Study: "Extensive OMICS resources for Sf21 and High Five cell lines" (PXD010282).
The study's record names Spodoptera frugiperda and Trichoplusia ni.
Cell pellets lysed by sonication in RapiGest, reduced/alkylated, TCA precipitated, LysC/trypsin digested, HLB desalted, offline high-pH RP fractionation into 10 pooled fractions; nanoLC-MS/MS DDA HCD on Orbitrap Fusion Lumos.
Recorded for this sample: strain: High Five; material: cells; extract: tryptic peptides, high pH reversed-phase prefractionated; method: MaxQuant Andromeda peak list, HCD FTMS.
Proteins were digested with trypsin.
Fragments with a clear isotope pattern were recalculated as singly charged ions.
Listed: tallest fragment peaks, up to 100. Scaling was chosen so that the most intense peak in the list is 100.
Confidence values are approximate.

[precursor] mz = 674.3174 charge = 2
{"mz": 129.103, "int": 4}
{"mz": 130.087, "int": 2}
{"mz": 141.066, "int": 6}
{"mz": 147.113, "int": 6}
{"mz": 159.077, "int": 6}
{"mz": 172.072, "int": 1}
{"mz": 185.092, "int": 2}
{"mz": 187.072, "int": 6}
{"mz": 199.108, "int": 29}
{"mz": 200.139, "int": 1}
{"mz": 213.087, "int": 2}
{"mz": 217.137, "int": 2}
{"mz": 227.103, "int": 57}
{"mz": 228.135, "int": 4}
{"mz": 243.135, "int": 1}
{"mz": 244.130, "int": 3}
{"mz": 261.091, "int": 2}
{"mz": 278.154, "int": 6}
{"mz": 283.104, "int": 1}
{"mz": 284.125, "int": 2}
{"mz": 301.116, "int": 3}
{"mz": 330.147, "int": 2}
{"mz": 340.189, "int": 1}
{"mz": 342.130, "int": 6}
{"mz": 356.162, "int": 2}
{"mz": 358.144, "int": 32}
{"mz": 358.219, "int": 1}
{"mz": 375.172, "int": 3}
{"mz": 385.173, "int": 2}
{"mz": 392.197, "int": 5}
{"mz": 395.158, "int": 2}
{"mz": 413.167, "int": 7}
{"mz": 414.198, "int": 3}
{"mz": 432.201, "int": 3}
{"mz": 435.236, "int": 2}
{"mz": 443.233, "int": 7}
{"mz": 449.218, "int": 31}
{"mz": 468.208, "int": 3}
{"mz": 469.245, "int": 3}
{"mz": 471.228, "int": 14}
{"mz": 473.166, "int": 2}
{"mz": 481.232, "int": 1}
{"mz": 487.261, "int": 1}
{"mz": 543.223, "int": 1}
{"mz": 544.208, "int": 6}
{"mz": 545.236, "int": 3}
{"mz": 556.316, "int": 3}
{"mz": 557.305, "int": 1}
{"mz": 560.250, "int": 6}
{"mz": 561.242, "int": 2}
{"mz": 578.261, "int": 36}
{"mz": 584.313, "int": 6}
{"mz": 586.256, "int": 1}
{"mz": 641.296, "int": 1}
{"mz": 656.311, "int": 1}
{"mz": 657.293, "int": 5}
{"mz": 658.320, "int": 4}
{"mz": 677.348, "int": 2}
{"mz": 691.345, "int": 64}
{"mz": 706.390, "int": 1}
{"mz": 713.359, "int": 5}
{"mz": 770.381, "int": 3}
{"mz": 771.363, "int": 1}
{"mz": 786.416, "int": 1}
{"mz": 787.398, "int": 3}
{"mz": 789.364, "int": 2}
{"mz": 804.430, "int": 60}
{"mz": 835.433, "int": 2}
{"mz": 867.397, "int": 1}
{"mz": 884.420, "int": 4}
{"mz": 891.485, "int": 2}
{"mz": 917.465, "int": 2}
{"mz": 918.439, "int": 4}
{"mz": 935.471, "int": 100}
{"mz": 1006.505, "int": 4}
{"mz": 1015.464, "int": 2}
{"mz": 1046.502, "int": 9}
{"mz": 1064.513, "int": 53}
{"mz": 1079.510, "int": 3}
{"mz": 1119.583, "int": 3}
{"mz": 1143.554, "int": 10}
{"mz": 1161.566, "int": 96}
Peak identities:
m/z 147.113: y1 +K
m/z 278.154: y2 +M
m/z 392.197: y3 +N
m/z 449.218: y4 +G
m/z 578.261: y5 +E
m/z 691.345: y6 +L
m/z 804.430: y7 +L
m/z 935.471: y8 +M
m/z 1064.513: y9 +E
m/z 1161.566: y10 +P
m/z 187.072: b2 +AD
m/z 284.125: b3 +P
m/z 413.167: b4 +E
m/z 544.208: b5 +M
m/z 657.293: b6 +L
m/z 770.381: b7 +L
m/z 129.103: y1-H2O
m/z 130.087: y1-NH3
m/z 375.172: y3-NH3
m/z 560.250: y5-H2O
m/z 786.416: y7-H2O
m/z 787.398: y7-NH3
m/z 917.465: y8-H2O
m/z 918.439: y8-NH3
m/z 1046.502: y9-H2O
m/z 1143.554: y10-H2O
m/z 395.158: b4-H2O
m/z 159.077: a2
m/z 385.173: a4
m/z 172.072: internal GN
m/z 185.092: internal DP-CO
m/z 199.108: internal PE-CO
m/z 213.087: internal DP
m/z 227.103: internal PE
m/z 243.135: internal LE
m/z 261.091: internal EM
m/z 283.104: internal EGN-H2O
m/z 301.116: internal EGN
m/z 342.130: internal DPE
m/z 358.144: internal PEM
m/z 358.219: internal MLL
m/z 414.198: internal LEGN
m/z 471.228: internal PEML
m/z 487.261: internal EMLL
m/z 584.313: internal PEMLL
m/z 713.359: internal PEMLLE
Best hit: ADPEMLLEGNMK, confident
PTMs: none
Molecular formula: C56H94N14O20S2
Monoisotopic mass: 1346.6210 Da
Mass error: -0.6 ppm
Share of listed intensity explained: 89%
Bonds covered: 10 of 11
Precursor neutral mass: 1346.620 Da
Order taken from the database: A1-D2